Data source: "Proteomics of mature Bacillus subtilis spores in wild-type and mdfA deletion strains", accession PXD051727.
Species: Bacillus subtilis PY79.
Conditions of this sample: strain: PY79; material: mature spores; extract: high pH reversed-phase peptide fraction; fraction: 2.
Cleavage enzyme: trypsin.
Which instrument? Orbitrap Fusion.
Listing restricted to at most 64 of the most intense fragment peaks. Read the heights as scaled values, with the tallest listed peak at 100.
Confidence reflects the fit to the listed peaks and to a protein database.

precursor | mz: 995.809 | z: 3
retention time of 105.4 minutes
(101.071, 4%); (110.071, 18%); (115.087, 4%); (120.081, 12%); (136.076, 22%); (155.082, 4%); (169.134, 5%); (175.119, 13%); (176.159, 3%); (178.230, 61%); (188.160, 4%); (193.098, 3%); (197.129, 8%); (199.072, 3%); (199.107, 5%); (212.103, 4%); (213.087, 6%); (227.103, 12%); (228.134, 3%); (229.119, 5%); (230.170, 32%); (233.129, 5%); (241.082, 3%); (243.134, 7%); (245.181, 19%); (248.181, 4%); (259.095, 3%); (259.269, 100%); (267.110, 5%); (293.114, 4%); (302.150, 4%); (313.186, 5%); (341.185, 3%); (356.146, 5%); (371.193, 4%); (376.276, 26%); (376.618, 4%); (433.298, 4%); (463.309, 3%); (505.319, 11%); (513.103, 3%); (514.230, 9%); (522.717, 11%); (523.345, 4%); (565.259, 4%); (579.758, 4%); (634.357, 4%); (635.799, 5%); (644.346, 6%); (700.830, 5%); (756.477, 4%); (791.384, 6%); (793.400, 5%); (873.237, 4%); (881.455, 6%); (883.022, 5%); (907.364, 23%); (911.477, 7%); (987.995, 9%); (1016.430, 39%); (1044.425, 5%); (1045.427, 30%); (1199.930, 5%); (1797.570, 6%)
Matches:
  [TMT6plex]-NDDW[Dioxidation]DHLLEYEVDAVFEEK[TMT6plex]E, 35%
Measured neutral mass: 2984.405 Da
Annotated peaks:
mz,ion
505.32,y2
634.36,y3
907.36,b5
1044.43,b6
522.72,b6++
635.80,b8++
1016.43,a6
110.07,H immonium
120.08,F immonium
136.08,Y immonium
230.17,tag ion